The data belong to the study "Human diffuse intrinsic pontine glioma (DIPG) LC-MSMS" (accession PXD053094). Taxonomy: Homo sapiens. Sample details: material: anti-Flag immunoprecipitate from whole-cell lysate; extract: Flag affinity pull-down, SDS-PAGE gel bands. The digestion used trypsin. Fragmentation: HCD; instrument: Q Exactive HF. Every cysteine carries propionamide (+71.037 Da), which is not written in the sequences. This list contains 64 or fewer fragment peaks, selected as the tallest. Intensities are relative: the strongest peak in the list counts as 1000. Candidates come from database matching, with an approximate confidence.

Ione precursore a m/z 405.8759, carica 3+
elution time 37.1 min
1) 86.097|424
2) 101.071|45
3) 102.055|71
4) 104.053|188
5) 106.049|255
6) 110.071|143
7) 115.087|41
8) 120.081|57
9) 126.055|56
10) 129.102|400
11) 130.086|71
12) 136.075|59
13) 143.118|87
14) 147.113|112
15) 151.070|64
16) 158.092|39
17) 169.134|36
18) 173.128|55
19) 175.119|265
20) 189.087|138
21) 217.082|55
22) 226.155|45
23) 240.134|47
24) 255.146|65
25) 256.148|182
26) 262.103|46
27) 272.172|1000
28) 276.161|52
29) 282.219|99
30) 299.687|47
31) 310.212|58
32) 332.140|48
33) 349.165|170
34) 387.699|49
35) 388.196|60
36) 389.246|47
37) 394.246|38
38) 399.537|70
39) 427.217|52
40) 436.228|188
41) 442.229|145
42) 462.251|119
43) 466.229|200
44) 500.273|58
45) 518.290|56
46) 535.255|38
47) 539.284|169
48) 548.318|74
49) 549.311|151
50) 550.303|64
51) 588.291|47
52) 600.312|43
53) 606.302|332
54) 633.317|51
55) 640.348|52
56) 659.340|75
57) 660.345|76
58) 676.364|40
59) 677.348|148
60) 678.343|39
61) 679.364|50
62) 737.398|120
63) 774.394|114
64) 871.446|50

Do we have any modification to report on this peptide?
Nope.

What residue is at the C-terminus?
Arginine (R).

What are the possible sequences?
SEKPPAGSICR 99%

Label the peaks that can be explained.
- imm L/I, 86.10
- y5, 606.30
- y1, 175.12
- y8 2+, 436.23
- y2, 349.17
- b5, 539.28
- y6, 677.35
- b4, 442.23
- a2, 189.09
- y3, 462.25
- y7, 774.39
- y6-H2O, 659.34
- imm E, 102.06
- y9 2+, 500.27
- b2, 217.08
- y8-H2O 2+, 427.22
- y8, 871.45
- y7 2+, 387.70
- y2-NH3, 332.14
- y5-H2O, 588.29
- y1-NH3, 158.09
- internal-KPPA, 394.25

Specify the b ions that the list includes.
b2, b4 and b5.

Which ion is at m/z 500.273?
m/z 500.273 is assigned as y9 2+, that is, the last 9 residues (KPPAGSICR), charge 2+.